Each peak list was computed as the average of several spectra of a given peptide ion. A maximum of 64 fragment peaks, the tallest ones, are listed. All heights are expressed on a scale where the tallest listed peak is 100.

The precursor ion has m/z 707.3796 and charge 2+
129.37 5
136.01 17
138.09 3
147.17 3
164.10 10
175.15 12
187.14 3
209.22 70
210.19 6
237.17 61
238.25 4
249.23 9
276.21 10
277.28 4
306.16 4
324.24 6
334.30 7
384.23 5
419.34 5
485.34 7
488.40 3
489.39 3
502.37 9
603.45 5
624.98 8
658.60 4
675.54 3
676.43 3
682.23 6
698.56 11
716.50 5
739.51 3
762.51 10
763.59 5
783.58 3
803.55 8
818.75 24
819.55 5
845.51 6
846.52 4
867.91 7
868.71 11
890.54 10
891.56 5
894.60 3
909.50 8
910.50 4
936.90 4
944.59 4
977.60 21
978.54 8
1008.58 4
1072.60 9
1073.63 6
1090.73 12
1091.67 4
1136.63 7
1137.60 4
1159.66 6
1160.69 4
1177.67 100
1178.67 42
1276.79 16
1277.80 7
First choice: HVSLSSSLTPMVR 99%
Formula: C60H104N18O19S; Backbone bonds with an ion: 10 of 12
Matched peaks: [(175.15, "y1"), (209.22, "a2"), (237.17, "b2"), (324.24, "b3"), (419.34, "b4-18"), (485.34, "y4-17"), (502.37, "y4"), (603.45, "y5"), (716.50, "y6"), (783.58, "a8"), (803.55, "y7"), (890.54, "y8"), (891.56, "y8 iso1"), (894.60, "b9-18"), (977.60, "y9"), (978.54, "y9 iso1"), (1072.60, "y10-18"), (1090.73, "y10"), (1091.67, "y10 iso1"), (1159.66, "y11-18"), (1177.67, "y11"), (1178.67, "y11 iso1"), (1276.79, "y12"), (1277.80, "y12 iso1")]

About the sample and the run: Organism(s): Zea mays. Fragmentation used: HCD. Fragment masses are of low resolution, good to about 0.5 m/z.